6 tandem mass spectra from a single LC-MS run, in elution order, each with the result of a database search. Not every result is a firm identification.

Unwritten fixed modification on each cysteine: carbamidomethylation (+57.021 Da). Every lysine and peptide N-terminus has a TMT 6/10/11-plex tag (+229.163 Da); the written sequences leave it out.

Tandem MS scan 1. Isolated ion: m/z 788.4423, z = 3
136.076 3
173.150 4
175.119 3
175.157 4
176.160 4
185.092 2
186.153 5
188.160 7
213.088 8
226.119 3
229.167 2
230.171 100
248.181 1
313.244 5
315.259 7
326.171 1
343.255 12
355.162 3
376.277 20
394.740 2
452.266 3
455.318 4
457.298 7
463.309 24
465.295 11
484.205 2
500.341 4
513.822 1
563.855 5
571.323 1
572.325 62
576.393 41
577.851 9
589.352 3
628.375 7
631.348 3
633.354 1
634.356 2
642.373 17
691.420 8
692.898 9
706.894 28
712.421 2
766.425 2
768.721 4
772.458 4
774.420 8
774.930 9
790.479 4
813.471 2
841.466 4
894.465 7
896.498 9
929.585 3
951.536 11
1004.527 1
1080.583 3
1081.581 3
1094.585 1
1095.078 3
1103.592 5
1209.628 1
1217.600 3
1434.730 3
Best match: LNDKPQEEYPDLSK
Posterior probability: 75%
Alternative assignments: something else (25%)
Neutral mass: 2362.305 Da
Assignments:
136.076 3 Imm-Y
173.150 4 none
175.119 3 none
175.157 4 none
176.160 4 none
185.092 2 int(PD-CO)
186.153 5 none
188.160 7 none
213.088 8 int(PD)
226.119 3 int(PQ)
229.167 2 none
230.171 100 intact tag
248.181 1 none
313.244 5 none
315.259 7 a1
326.171 1 int(PDL)
343.255 12 b1
355.162 3 int(PQE)
376.277 20 y1
394.740 2 y5++
452.266 3 none
455.318 4 int(KP)
457.298 7 b2
463.309 24 y2
465.295 11 b4++
484.205 2 int(PQEE)
500.341 4 none
513.822 1 b5++
563.855 5 none
571.323 1 none
572.325 62 b3
576.393 41 y3
577.851 9 b6++
589.352 3 none
628.375 7 none
631.348 3 none
633.354 1 none
634.356 2 none
642.373 17 b7++
691.420 8 y4
692.898 9 none
706.894 28 b8++
712.421 2 int(KPQE)
766.425 2 none
768.721 4 none
772.458 4 none
774.420 8 none
774.930 9 none
790.479 4 none
813.471 2 none
841.466 4 none
894.465 7 b11++
896.498 9 y11++
929.585 3 b4
951.536 11 y6
1004.527 1 none
1080.583 3 y7
1081.581 3 y7 isotope
1094.585 1 none
1095.078 3 none
1103.592 5 none
1209.628 1 y8
1217.600 3 none
1434.730 3 y10

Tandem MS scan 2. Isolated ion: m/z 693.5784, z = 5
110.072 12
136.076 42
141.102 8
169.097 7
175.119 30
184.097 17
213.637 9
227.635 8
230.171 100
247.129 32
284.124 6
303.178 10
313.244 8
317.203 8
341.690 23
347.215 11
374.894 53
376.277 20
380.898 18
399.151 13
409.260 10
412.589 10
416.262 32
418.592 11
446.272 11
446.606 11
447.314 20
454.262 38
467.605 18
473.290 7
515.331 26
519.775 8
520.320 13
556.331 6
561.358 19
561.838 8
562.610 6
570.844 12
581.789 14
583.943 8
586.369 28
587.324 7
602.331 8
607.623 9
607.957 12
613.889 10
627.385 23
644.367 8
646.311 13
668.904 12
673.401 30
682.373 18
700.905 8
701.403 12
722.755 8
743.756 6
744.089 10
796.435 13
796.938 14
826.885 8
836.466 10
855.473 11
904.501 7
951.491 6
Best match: SHIDKTLM(ox)LNEDKPADDYSAVLQR via the M+1 peak
Posterior probability: 98%
Alternative assignments: none close
Molecular formula: C142[13C]12H251N36[15N]3O48S
Share of listed intensity explained: 64%
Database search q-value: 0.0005
Protein's organism: Mus musculus
Neutral mass: 3462.856 Da (M+1 peak)
Assignments:
110.072 12 Imm-H
136.076 42 Imm-Y
141.102 8 int(PA-CO)
169.097 7 int(PA)
175.119 30 y1
184.097 17 none
213.637 9 none
227.635 8 b2++
230.171 100 intact tag
247.129 32 none
284.124 6 int(PAD)
303.178 10 y2
313.244 8 none
317.203 8 b1
341.690 23 b4++
347.215 11 b5+++
374.894 53 none
376.277 20 none
380.898 18 b6+++
399.151 13 int(PADD)
409.260 10 none
412.589 10 none
416.262 32 y3
418.592 11 b7+++
446.272 11 none
446.606 11 none
447.314 20 none
454.262 38 b2
467.605 18 b8+++
473.290 7 int(DK)
515.331 26 y4
519.775 8 none
520.320 13 b5++
556.331 6 none
561.358 19 none
561.838 8 b6-H2O++
562.610 6 none
570.844 12 b6++
581.789 14 none
583.943 8 none
586.369 28 y5
587.324 7 none
602.331 8 int(EDK)
607.623 9 none
607.957 12 none
613.889 10 none
627.385 23 b7++
644.367 8 none
646.311 13 none
668.904 12 none
673.401 30 y6
682.373 18 b4
700.905 8 b8++
701.403 12 b8++ isotope
722.755 8 none
743.756 6 b13+++
744.089 10 b13+++ isotope
796.435 13 y12++
796.938 14 y12++ isotope
826.885 8 none
836.466 10 y7
855.473 11 none
904.501 7 none
951.491 6 y8

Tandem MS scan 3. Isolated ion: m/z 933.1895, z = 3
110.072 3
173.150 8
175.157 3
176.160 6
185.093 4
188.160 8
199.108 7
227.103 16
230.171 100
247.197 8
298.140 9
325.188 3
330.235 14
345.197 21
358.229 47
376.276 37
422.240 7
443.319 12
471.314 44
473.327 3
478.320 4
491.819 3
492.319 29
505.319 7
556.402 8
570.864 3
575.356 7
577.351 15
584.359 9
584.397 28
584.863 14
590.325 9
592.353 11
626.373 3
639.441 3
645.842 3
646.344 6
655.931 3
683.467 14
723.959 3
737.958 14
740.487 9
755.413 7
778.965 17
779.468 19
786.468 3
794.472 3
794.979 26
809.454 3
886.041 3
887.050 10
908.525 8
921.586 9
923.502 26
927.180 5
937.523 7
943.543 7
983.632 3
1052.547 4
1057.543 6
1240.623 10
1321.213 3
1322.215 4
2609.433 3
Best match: QLIVGVNKMDSTEPAYSEK via the M+1 peak
Posterior probability: 99%
Alternative assignments: none close
Molecular formula: C115[13C]12H209N26[15N]3O38S
Share of listed intensity explained: 62%
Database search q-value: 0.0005
Protein's organism: Mus musculus
Neutral mass: 2796.547 Da (M+1 peak)
Assignments:
110.072 3 none
173.150 8 none
175.157 3 none
176.160 6 none
185.093 4 none
188.160 8 none
199.108 7 int(EP-CO)
227.103 16 int(EP)
230.171 100 intact tag
247.197 8 none
298.140 9 int(EPA)
325.188 3 none
330.235 14 a1
345.197 21 none
358.229 47 b1
376.276 37 y1
422.240 7 none
443.319 12 a2
471.314 44 b2
473.327 3 none
478.320 4 none
491.819 3 none
492.319 29 none
505.319 7 y2
556.402 8 a3
570.864 3 none
575.356 7 none
577.351 15 none
584.359 9 none
584.397 28 b3
584.863 14 none
590.325 9 none
592.353 11 y3
626.373 3 none
639.441 3 none
645.842 3 none
646.344 6 none
655.931 3 b8++
683.467 14 b4
723.959 3 none
737.958 14 none
740.487 9 b5
755.413 7 y4
778.965 17 b10++
779.468 19 b10++ isotope
786.468 3 none
794.472 3 none
794.979 26 none
809.454 3 none
886.041 3 none
887.050 10 none
908.525 8 none
921.586 9 none
923.502 26 y6
927.180 5 prec-NH3+++
937.523 7 b13++
943.543 7 none
983.632 3 none
1052.547 4 y7
1057.543 6 y15++
1240.623 10 y9
1321.213 3 none
1322.215 4 none
2609.433 3 none

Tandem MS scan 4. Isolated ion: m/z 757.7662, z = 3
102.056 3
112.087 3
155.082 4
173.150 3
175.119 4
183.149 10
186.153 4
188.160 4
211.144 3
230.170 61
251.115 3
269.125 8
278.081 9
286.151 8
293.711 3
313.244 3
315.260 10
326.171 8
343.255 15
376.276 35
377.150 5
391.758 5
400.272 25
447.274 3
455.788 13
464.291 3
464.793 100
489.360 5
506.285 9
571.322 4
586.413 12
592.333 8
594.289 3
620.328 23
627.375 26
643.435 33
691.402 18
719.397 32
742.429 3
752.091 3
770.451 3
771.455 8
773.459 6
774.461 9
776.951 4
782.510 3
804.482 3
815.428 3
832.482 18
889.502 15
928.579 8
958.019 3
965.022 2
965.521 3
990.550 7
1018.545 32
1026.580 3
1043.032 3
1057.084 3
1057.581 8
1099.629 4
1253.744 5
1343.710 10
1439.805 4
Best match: IM(diox)NVIGEPIDERGPIK
Posterior probability: 90%
Alternative assignments: none close
Molecular formula: C94[13C]8H173N23[15N]2O30S
Share of listed intensity explained: 87%
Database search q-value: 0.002
Protein's organism: Mus musculus
Neutral mass: 2270.277 Da
Assignments:
102.056 3 Imm-E
112.087 3 Imm-R-NH3
155.082 4 int(GP)
173.150 3 none
175.119 4 none
183.149 10 int(PI-CO)
186.153 4 none
188.160 4 none
211.144 3 int(PI)
230.170 61 intact tag
251.115 3 none
269.125 8 none
278.081 9 int(M(diox)N)
286.151 8 int(ER)
293.711 3 y3++
313.244 3 none
315.260 10 a1
326.171 8 int(PID)
343.255 15 b1
376.276 35 y1
377.150 5 int(M(diox)NV)
391.758 5 y5-NH3++
400.272 25 y5++
447.274 3 none
455.788 13 y6-H2O++
464.291 3 none
464.793 100 y6++
489.360 5 y2
506.285 9 b2
571.322 4 none
586.413 12 y3
592.333 8 a3
594.289 3 none
620.328 23 b3
627.375 26 y9++
643.435 33 y4
691.402 18 a4
719.397 32 b4
742.429 3 none
752.091 3 prec-NH3+++
770.451 3 none
771.455 8 none
773.459 6 none
774.461 9 none
776.951 4 y12++
782.510 3 y5-NH3
804.482 3 a5
815.428 3 none
832.482 18 b5
889.502 15 b6
928.579 8 y6
958.019 3 none
965.022 2 y15++
965.521 3 y15++ isotope
990.550 7 a7
1018.545 32 b7
1026.580 3 y7-NH3
1043.032 3 none
1057.084 3 none
1057.581 8 none
1099.629 4 none
1253.744 5 y9
1343.710 10 b10
1439.805 4 y11

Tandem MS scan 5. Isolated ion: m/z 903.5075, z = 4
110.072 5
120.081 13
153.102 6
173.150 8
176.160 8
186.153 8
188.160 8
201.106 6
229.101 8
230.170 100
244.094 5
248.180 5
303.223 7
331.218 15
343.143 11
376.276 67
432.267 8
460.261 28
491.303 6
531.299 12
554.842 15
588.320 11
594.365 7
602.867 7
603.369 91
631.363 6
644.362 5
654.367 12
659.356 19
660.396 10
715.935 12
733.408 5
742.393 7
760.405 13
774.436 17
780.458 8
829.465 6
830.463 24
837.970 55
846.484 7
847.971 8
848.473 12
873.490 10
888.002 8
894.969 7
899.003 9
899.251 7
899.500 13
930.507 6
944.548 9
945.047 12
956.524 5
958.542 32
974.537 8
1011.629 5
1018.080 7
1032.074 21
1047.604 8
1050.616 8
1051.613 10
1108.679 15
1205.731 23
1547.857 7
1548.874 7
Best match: TEAGATLTVKEDQIFPMNPPKYDK via the M+1 peak
Posterior probability: 99%
Alternative assignments: none close
Molecular formula: C152[13C]16H269N33[15N]4O47S
Share of listed intensity explained: 84%
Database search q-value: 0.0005
Protein's organism: Mus musculus
Neutral mass: 3610.001 Da (M+1 peak)
Assignments:
110.072 5 none
120.081 13 Imm-F
153.102 6 none
173.150 8 none
176.160 8 none
186.153 8 none
188.160 8 none
201.106 6 int(PM-CO)
229.101 8 int(PM)
230.170 100 intact tag
244.094 5 int(DQ)
248.180 5 none
303.223 7 a1
331.218 15 b1
343.143 11 int(PMN)
376.276 67 y1
432.267 8 a2
460.261 28 b2
491.303 6 y2
531.299 12 b3
554.842 15 y5++
588.320 11 b4
594.365 7 y6-H2O++
602.867 7 none
603.369 91 y6++
631.363 6 a5
644.362 5 none
654.367 12 y3
659.356 19 b5
660.396 10 y7++
715.935 12 b10++
733.408 5 int(PKYD)
742.393 7 b6-H2O
760.405 13 b6
774.436 17 y9++
780.458 8 b11++
829.465 6 b12-NH3++
830.463 24 int(PPKYD)
837.970 55 b12++
846.484 7 none
847.971 8 y10++
848.473 12 y10++ isotope
873.490 10 b7
888.002 8 none
894.969 7 none
899.003 9 prec-NH3++++
899.251 7 prec-NH3++++ isotope
899.500 13 prec-NH3++++ 2nd isotope
930.507 6 none
944.548 9 none
945.047 12 none
956.524 5 b8-H2O
958.542 32 b14++
974.537 8 b8
1011.629 5 y4
1018.080 7 none
1032.074 21 b15++
1047.604 8 none
1050.616 8 none
1051.613 10 none
1108.679 15 y5
1205.731 23 y6
1547.857 7 y9
1548.874 7 none

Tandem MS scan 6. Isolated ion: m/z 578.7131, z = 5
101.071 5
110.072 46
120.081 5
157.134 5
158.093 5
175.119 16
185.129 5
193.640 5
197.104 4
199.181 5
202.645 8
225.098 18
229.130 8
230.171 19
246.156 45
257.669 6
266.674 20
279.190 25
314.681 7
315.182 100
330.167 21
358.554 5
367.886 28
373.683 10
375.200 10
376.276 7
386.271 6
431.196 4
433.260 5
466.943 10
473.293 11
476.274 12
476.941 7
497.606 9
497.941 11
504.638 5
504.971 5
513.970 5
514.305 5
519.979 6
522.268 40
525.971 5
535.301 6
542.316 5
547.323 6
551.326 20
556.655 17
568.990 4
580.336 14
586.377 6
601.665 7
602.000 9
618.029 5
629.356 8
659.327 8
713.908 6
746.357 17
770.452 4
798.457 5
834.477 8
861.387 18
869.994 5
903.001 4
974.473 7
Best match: RQN(deam)KDLM(ox)ELQALIDSHFEAR
Posterior probability: 98%
Alternative assignments: none close
Molecular formula: C119[13C]8H207N33[15N]2O39S
Share of listed intensity explained: 72%
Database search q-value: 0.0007
Protein's organism: Mus musculus
Neutral mass: 2888.529 Da
Assignments:
101.071 5 Imm-Q
110.072 46 Imm-H
120.081 5 Imm-F
157.134 5 int(AL-CO)
158.093 5 y1-NH3
175.119 16 y1
185.129 5 int(AL)
193.640 5 b1++
197.104 4 int(SH-CO)
199.181 5 none
202.645 8 none
225.098 18 int(SH)
229.130 8 y2-NH3
230.171 19 intact tag
246.156 45 y2
257.669 6 b2++
266.674 20 none
279.190 25 none
314.681 7 none
315.182 100 b3++
330.167 21 y5++
358.554 5 none
367.886 28 b5+++
373.683 10 y6++
375.200 10 y3
376.276 7 none
386.271 6 b1
431.196 4 y7++
433.260 5 none
466.943 10 none
473.293 11 int(N(deam)K)
476.274 12 none
476.941 7 none
497.606 9 b8+++
497.941 11 b8+++ isotope
504.638 5 none
504.971 5 none
513.970 5 none
514.305 5 none
519.979 6 none
522.268 40 y4
525.971 5 none
535.301 6 b9+++
542.316 5 b5-H2O++
547.323 6 none
551.326 20 b5++
556.655 17 none
568.990 4 none
580.336 14 none
586.377 6 int(KDL)
601.665 7 b11+++
602.000 9 b11+++ isotope
618.029 5 none
629.356 8 b3
659.327 8 y5
713.908 6 none
746.357 17 y6
770.452 4 none
798.457 5 none
834.477 8 none
861.387 18 y7
869.994 5 none
903.001 4 none
974.473 7 y8

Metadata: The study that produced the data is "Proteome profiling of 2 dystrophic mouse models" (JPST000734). Sample from Mus musculus. Conditions of this sample: strain: C57BL/6 background; material: tibialis anterior muscle; health: mixed: healthy and Duchenne muscular dystrophy models; time: 16 weeks of age; multiplexed genotypes: wild type, mdx, mdx52 (3 mice each); fraction: IEF fraction 67. Digestion protease: trypsin. Peptides were fragmented with HCD and the spectra were recorded on Q Exactive.